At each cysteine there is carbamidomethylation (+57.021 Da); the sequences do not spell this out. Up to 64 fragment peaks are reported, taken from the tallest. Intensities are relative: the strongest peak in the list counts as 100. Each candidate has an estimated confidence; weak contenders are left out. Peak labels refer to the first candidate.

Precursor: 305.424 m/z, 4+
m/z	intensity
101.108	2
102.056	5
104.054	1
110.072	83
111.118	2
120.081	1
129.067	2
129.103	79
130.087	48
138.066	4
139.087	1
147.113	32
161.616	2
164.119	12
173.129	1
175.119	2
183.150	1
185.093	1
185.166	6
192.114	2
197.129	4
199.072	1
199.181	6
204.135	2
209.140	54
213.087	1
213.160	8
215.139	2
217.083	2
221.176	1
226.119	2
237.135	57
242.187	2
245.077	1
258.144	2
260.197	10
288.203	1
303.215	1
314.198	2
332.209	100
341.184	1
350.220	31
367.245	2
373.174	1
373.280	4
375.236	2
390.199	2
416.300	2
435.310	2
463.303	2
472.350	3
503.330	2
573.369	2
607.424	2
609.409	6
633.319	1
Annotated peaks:
- y1, 147.113
- y2, 303.215
- y3, 416.300
- y4, 503.330
- b2, 242.187
- y1-18, 129.103
- y1-17, 130.087
- imm K, 101.108
- imm E, 102.056
Call: LKTDEESLRK (0.90)
Elemental formula: C51H91N15O19
Theoretical neutral mass: 1217.6616 Da
Share of listed intensity explained: 28%
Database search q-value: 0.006
Residues the ladder does not order: L1-K2, T3-E6

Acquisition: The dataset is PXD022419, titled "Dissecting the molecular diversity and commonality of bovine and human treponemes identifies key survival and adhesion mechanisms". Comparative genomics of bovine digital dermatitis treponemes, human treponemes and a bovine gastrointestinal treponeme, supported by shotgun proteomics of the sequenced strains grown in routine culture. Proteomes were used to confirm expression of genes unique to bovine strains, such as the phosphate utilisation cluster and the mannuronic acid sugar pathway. Proteolysis: trypsin. Mass spectrometer: Q Exactive.